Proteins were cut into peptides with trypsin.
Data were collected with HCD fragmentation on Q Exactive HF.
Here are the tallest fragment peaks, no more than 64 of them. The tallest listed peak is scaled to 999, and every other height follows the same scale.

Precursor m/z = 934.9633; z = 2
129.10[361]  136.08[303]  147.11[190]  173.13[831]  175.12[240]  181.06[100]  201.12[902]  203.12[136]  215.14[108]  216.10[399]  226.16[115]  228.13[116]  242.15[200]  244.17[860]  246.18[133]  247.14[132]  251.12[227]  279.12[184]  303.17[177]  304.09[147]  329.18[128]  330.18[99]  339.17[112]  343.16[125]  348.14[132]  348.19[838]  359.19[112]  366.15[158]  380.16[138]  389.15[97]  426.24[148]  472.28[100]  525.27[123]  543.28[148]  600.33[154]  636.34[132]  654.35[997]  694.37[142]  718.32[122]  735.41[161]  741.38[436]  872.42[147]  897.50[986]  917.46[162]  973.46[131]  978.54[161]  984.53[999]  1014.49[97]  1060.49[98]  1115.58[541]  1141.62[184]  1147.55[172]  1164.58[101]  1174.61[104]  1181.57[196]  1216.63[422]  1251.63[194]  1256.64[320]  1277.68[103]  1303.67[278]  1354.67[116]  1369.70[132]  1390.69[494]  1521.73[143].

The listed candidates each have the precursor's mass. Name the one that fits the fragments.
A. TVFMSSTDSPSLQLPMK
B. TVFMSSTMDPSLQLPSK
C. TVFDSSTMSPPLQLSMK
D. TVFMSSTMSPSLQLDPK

Option D. Matched ions (b and y): 8 for A, 9 for B, 4 for C and 13 for D.

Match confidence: 0.99
Fragment assignments: 129.10 y1-H2O | 147.11 y1 | 173.13 a2 | 201.12 b2 | 226.16 y2-H2O | 242.15 int(LQ) | 244.17 y2 | 247.14 int(VF) | 251.12 int(FM-CO) | 279.12 int(FM) | 329.18 int(SLQ) | 330.18 b3-H2O | 348.19 b3 | 359.19 y3 | 366.15 int(FMS) | 426.24 int(PSLQ) | 472.28 y4 | 600.33 y5 | 654.35 int(PSLQLD) | 897.50 y8 | 984.53 y9 | 1115.58 y10 | 1216.63 y11 | 1390.69 y13 | 1521.73 y14